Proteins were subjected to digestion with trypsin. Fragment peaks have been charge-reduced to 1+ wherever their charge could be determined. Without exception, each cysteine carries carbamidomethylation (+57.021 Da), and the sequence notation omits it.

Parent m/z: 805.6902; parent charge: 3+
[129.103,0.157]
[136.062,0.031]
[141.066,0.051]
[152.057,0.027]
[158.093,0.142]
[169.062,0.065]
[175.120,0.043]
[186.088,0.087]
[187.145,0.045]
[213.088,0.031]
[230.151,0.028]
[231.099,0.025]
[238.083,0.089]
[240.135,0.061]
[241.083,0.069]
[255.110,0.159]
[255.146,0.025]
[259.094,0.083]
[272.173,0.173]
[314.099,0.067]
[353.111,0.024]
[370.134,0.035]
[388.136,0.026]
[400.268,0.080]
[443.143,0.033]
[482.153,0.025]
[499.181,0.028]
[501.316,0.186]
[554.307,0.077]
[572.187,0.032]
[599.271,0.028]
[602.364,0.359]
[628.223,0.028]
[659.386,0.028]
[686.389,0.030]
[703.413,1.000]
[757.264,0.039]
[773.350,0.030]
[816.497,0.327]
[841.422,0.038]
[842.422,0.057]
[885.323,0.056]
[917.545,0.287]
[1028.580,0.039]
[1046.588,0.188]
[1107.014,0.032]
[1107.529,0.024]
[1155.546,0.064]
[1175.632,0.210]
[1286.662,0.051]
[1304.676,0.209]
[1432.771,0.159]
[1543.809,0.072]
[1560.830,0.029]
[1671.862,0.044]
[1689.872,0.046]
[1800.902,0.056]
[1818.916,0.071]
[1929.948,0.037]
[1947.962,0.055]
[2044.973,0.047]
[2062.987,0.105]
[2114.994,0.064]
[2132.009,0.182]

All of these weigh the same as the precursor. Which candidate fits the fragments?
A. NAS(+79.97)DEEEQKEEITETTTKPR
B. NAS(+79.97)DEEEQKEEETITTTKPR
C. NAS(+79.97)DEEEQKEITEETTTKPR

B fits best.

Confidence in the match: firm, 99%
Marked peaks: {"a2": 158.093, "b2-NH3": 169.062, "y1": 175.120, "b2": 186.088, "int ET-H2O": 213.088, "int TK": 230.151, "int ET": 231.099, "int EE-H2O": 241.083, "b3-H3PO4": 255.110, "y2-NH3": 255.146, "int EE": 259.094, "y2": 272.173, "b4-H3PO4": 370.134, "int EEE": 388.136, "y3": 400.268, "b5-H3PO4": 499.181, "y4": 501.316, "y5": 602.364, "b6-H3PO4": 628.223, "y6-NH3": 686.389, "y6": 703.413, "b7-H3PO4": 757.264, "y7": 816.497, "b8-H3PO4": 885.323, "y8": 917.545, "y9-H2O": 1028.580, "y9": 1046.588, "y10": 1175.632, "y11-H2O": 1286.662, "y11": 1304.676, "y12": 1432.771, "y13-NH3": 1543.809, "y13": 1560.830, "y14-H2O": 1671.862, "y14": 1689.872, "y15-H2O": 1800.902, "y15": 1818.916, "y16-H2O": 1929.948, "y16": 1947.962, "y17-H2O": 2044.973, "y17": 2062.987, "y18-H3PO4": 2132.009}